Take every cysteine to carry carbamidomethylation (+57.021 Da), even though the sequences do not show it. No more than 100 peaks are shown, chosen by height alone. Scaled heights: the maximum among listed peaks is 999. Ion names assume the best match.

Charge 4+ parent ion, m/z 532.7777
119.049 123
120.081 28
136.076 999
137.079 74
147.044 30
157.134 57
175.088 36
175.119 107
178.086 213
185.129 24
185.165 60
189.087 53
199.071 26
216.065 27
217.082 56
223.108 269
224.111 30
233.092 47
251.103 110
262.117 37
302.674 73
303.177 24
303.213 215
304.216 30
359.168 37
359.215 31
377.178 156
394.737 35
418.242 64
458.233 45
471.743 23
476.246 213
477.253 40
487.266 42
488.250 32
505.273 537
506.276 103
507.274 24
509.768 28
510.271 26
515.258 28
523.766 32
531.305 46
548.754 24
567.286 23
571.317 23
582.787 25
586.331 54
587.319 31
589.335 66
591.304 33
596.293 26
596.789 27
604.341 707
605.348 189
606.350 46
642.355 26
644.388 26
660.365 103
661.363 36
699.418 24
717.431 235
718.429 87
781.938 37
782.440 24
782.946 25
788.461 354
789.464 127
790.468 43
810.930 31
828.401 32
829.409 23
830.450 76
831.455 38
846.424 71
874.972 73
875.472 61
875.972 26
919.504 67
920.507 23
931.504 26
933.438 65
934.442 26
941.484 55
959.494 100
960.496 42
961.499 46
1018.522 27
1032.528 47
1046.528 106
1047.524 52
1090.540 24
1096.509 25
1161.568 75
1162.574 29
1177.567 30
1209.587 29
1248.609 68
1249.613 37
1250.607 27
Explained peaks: 136.076: immonium Y | 604.341: y5 | 505.273: y4 | 788.461: y7 | 223.108: a2 | 717.431: y6 | 303.213: y2 | 605.348: y5 isotope | 789.464: y7 isotope | 251.103: b2 | 506.276: y4 isotope | 718.429: y6 isotope | 137.079: immonium Y isotope | 874.972: y15²⁺ | 302.674: y5²⁺ | 919.504: y8 | 418.242: y3 | 875.472: y15²⁺ isotope | 157.134: internal AI-CO | 217.082: internal SE | 586.331: y5-H2O | 189.087: internal SE-CO | 233.092: b2-H2O | 531.305: internal IRFN | 606.350: y5 2nd isotope | 458.233: internal VSDR | 790.468: y7 2nd isotope | 487.266: y4-H2O | 781.938: y13²⁺ | 359.168: internal SDR | 262.117: internal FN | 394.737: y7²⁺ | 488.250: y4-NH3 | 359.215: y6²⁺ | 587.319: y5-NH3 | 224.111: a2 isotope | 304.216: y2 isotope | 1209.587: b10 | 120.081: immonium F | 596.789: b10-NH3²⁺ | 199.071: internal SE-H2O | 875.972: y15²⁺ 2nd isotope | 596.293: b10-H2O²⁺ | 1096.509: b9 | 782.946: y13²⁺ 2nd isotope | 185.129: internal AI | 303.177: y5²⁺ isotope | 782.440: y13²⁺ isotope | 699.418: y6-H2O | 548.754: b9²⁺ | 920.507: y8 isotope
Match: YSEGEIRFNLMAIVSDRK
Confidence: very strong
Chemical formula: C93H150N26O29S
Theoretical neutral mass: 2127.0783 Da
Error: +1.6 ppm
Intensity explained: 67%
From protein: Ubiquitin carboxyl-terminal hydrolase isozyme L5 (UCHL5, Q9Y5K5)
Residues: 211-228
Organism: Homo sapiens
Observed mass: 2127.082 Da
Order not shown by the fragments: Y1-S2, G4-E5, I6-N9, R17-K18

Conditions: Sample from Homo sapiens. Proteolysis: trypsin. The technique used to fragment the peptides was HCD.